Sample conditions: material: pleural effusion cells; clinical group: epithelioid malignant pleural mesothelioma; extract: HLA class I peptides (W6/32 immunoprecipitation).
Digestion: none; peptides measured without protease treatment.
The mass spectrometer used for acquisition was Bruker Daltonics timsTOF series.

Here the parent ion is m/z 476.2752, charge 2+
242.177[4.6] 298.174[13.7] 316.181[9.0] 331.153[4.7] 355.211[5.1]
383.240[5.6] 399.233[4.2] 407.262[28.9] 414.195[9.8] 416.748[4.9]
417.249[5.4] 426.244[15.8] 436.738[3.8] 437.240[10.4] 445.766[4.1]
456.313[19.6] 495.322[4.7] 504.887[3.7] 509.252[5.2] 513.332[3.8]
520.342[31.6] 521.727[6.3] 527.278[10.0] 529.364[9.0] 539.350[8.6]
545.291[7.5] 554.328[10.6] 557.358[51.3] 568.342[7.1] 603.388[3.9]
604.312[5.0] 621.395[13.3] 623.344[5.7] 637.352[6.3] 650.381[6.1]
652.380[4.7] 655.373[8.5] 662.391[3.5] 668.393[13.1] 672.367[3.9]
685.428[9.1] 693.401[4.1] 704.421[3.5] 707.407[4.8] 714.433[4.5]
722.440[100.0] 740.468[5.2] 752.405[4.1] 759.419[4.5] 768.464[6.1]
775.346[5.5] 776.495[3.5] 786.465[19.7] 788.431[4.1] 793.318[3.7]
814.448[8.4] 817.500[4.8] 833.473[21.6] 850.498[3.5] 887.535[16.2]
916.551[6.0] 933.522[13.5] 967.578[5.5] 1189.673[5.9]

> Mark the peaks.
[(407.262, "y3 +KLF"), (520.342, "y4 +I"), (621.395, "y5 +T"), (722.440, "y6 +T"), (850.498, "y7 +Q"), (331.153, "b3 +TQT"), (545.291, "b5 +TI"), (786.465, "b7 +KL"), (603.388, "y5-H2O"), (704.421, "y6-H2O"), (833.473, "y7-NH3"), (416.748, "y7-H2O 2+"), (414.195, "b4-H2O"), (527.278, "b5-H2O"), (655.373, "b6-H2O"), (768.464, "b7-H2O"), (298.174, "TTI-H2O internal"), (316.181, "TTI internal"), (456.313, "TIKL internal")]

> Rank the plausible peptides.
TQTTIKLF
Chance of being right: 99%
Runners-up: -